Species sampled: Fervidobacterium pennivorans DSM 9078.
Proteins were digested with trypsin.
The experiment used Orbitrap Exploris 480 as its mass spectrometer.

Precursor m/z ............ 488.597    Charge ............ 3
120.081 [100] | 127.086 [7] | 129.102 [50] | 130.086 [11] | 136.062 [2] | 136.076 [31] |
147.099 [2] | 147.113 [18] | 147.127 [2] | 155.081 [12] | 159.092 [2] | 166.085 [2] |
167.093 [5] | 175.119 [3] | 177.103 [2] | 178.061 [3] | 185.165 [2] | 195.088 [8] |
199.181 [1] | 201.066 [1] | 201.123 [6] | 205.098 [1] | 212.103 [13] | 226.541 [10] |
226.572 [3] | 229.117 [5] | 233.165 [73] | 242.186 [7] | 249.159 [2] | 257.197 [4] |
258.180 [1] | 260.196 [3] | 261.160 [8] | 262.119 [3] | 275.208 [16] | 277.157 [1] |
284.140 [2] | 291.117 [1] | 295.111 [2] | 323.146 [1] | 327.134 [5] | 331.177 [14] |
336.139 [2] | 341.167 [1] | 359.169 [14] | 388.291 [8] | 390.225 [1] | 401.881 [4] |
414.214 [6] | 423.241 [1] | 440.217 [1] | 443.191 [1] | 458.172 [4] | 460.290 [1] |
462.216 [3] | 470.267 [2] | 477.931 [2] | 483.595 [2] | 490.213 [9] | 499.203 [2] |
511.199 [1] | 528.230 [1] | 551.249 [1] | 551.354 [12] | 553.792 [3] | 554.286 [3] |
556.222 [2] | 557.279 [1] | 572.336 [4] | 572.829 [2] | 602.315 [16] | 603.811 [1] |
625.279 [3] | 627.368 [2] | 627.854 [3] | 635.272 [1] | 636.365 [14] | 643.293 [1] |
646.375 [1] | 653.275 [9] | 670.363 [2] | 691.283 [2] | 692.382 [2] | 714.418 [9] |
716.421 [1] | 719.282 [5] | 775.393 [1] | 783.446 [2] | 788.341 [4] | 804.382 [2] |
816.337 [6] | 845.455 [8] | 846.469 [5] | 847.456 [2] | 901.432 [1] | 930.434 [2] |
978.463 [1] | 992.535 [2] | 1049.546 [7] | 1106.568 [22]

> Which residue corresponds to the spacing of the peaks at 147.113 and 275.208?
A gap of 128.095 fits lysine (K), residue mass 128.095.

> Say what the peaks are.
y(1)+ +K: 147.113
y(2)+ +K: 275.208
y(3)+ +I: 388.291
y(4)+ +Y: 551.354
y(5)+ +Y: 714.418
y(6)+ +M: 845.455
y(7)+ +F: 992.535
y(8)+ +G: 1049.546
y(9)+ +G: 1106.568
y(9)++: 553.792
y(10)++ +P: 602.315
y(10)+++: 401.881
b(2)+ +FI: 261.160
y(1)-H2O+: 129.102
y(1)-NH3+: 130.086
y(2)-H2O+: 257.197
y(2)-NH3+: 258.180
a(2)+: 233.165
int(PG-CO): 127.086
int(PG): 155.081
int(GF-CO): 177.103
int(GF): 205.098
int(PGG): 212.103
int(IK): 242.186
int(YI-CO): 249.159
int(GGF): 262.119
int(YI): 277.157
int(MY): 295.111
int(YY): 327.134
int(GFM): 336.139
int(PGGF): 359.169
int(YYI): 440.217
int(MYY): 458.172
int(PGGFM): 490.213
int(GFMY): 499.203
int(PGGFMY): 653.275
immonium F: 120.081
immonium Y: 136.076

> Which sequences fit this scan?
FIPGGFMYYIKK (very high)